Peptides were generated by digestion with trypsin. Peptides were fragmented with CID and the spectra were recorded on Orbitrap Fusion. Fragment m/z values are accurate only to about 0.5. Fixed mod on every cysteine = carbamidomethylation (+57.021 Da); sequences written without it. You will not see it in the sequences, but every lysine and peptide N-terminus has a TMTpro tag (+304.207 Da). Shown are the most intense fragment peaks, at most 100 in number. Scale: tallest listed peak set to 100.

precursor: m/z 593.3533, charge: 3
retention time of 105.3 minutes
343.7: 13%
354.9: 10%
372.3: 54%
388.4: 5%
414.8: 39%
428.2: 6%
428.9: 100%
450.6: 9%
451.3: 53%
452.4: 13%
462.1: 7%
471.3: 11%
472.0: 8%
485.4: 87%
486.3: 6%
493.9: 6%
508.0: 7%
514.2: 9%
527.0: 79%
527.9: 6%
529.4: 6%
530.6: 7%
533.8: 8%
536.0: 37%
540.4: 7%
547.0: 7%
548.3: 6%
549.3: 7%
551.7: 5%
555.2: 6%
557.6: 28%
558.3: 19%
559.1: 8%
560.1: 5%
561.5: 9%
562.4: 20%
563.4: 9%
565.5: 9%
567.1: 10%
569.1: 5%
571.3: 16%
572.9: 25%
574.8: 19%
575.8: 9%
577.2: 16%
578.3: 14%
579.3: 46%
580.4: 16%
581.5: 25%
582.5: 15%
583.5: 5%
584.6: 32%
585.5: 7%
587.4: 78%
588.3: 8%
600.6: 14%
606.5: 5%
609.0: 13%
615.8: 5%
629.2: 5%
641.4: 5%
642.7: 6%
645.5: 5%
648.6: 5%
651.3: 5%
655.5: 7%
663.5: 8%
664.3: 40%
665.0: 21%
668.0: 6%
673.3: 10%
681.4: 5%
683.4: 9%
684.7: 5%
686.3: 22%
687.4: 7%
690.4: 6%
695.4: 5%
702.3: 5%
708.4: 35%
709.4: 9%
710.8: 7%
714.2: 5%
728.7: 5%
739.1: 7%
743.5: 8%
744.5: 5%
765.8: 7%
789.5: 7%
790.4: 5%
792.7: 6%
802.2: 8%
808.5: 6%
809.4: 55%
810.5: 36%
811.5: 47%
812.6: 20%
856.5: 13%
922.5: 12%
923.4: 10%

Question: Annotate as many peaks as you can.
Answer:
- 451.3: y1
- 579.3: y2
- 708.4: y3
- 809.4: y4
- 922.5: y5
- 549.3: b2
- 686.3: b3
- 343.7: b3^2
- 743.5: b4
- 372.3: b4^2
- 856.5: b5
- 428.9: b5^2
- 485.4: b6^2
- 536.0: b7^2
- 664.3: b9^2
- 690.4: y3-H2O
- 587.4: p-H2O^3
- 452.4: y1 isotope
- 580.4: y2 isotope
- 687.4: b3 isotope
- 709.4: y3 isotope
- 744.5: b4 isotope
- 810.5: y4 isotope

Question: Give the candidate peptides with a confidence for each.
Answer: LMHGILTEQK
P(correct): 0.99

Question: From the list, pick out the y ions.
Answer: y1, y2, y3, y4 and y5.

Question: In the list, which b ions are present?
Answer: b2, b3, b4, b5, b6, b7 and b9.